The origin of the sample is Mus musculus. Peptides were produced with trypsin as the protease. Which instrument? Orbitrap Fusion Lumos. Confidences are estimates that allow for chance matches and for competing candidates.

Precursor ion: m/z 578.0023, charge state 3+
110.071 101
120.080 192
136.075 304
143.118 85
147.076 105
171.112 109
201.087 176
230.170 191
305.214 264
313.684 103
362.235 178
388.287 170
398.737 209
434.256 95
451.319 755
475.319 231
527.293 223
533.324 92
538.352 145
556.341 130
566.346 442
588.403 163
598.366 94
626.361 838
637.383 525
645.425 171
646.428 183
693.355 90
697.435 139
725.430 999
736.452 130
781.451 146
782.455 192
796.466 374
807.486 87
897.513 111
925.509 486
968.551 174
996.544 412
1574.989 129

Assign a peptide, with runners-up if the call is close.
  RDAALVVAEAVADK[TMTpro], high, 99%

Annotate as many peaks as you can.
143.118: int. VA-CO, 171.112: int. VA, 201.087: int. AE, 305.214: cleaved tag, 313.684: b6++, 398.737: b8++, 451.319: y1+, 527.293: b5+, 566.346: y2+, 598.366: a6+, 626.361: b6+, 637.383: y3+, 697.435: a7+, 725.430: b7+, 736.452: y4+, 796.466: b8+, 807.486: y5+, 897.513: a9+, 925.509: b9+, 968.551: a10+, 996.544: b10+

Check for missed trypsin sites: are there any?
Yes, 1: after R1.

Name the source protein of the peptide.
Ran GTPase-activating protein 1 (Rangap1, P46061), residues 307 to 320.